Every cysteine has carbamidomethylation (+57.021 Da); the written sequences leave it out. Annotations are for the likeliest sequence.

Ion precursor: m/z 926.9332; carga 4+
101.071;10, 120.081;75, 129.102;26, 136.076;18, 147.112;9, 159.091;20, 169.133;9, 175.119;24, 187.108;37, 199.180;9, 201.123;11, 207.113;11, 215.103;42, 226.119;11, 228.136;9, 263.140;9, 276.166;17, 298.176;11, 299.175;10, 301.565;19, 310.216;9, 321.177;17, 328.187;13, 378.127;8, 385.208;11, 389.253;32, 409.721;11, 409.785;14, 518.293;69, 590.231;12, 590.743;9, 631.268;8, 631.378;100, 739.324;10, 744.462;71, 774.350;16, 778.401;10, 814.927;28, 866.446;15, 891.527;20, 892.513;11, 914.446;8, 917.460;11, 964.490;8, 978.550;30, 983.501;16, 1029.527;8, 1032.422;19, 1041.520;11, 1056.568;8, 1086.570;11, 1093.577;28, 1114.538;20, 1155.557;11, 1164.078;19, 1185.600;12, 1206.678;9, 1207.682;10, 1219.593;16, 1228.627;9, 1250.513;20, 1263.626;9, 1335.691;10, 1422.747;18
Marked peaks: 175.119: y1 +R | 276.166: y2 +T | 389.253: y3 +I | 518.293: y4 +E | 631.378: y5 +I | 744.462: y6 +L | 891.527: y7 +F | 978.550: y8 +S | 1093.577: y9 +D | 1206.678: y10 +L | 1422.747: y12 +SE | 983.501: y16++ | 1114.538: y18++ +FD | 1164.078: y19++ +V | 1263.626: y21++ +AQ | 215.103: b2 +DV | 328.187: b3 +L | 385.208: b4 +G | 774.350: b7 +M[Oxidation]NQ | 1032.422: b9 +EE | 1250.513: b11 +M[Oxidation]A | 917.460: y15-NH3++ | 1155.557: y19-NH3++ | 1219.593: y20-NH3++ | 187.108: a2 | 228.136: int(QV) | 378.127: int(FDD) | 101.071: immonium Q | 120.081: immonium F | 159.091: immonium W | 1207.682: y10 isotope
Best candidate: DVLGM[Oxidation]NQEEM[Oxidation]AQVFDDWNKSELDSFLIEITR (prob. 0.99)
Modified residues: oxidation on M5 and oxidation on M10; Molecular formula: C160H246N40O57S2; Monoisotopic mass: 3703.7022 Da; Bond coverage: 21 of 30; Source protein: 6-phosphogluconate dehydrogenase, decarboxylating (DPMN_119591, A0A9D4GMA0); Precursor neutral mass: 3703.704 Da; Order not fixed by the main ion series: D1-V2, M5-Q7, F14-D15, D16-K19, S20-E21

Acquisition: Sample from Dreissena rostriformis bugensis. Recorded for this sample: material: digestive gland. Digestion: trypsin. Run on Q Exactive HF-X.